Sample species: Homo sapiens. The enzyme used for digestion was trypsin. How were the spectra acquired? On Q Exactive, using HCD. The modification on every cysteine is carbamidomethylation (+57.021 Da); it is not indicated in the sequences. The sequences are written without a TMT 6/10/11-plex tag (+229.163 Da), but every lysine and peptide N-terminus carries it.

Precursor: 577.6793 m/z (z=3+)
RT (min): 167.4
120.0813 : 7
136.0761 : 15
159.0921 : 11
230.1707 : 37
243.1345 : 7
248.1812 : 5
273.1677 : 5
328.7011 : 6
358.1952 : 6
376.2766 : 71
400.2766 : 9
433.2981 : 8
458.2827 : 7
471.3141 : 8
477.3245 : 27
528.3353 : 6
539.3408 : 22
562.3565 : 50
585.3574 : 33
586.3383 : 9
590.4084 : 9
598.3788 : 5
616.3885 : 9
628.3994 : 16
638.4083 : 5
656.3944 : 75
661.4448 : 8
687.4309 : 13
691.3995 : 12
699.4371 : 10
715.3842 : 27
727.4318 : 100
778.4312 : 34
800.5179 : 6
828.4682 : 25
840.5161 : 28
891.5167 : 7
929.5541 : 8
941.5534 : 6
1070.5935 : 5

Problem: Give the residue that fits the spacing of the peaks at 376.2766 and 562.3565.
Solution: The distance between the peaks is 186.0799, which fits the residue mass of tryptophan (W), 186.0793.

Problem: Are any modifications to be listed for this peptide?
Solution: No.

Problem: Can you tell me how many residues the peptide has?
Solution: 13 amino acid residues.

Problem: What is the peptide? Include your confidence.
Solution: GLAGGAALLSEWK - 99%

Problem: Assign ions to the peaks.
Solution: 159.0921 -> W immonium | 230.1707 -> intact tag | 273.1677 -> y_2-17^2+ | 376.2766 -> y_1 | 400.2766 -> b_2 | 471.3141 -> b_3 | 528.3353 -> b_4 | 562.3565 -> y_2 | 585.3574 -> b_5 | 628.3994 -> a_6 | 656.3944 -> b_6 | 691.3995 -> y_3 | 699.4371 -> a_7 | 727.4318 -> b_7 | 778.4312 -> y_4 | 840.5161 -> b_8 | 891.5167 -> y_5

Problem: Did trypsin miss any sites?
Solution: It has none.

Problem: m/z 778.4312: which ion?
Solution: Ion: y_4. m/z: 778.4312. Corresponds to the last 4 residues (SEWK), charge 1+.

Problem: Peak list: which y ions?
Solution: y1, y2, y3, y4 and y5.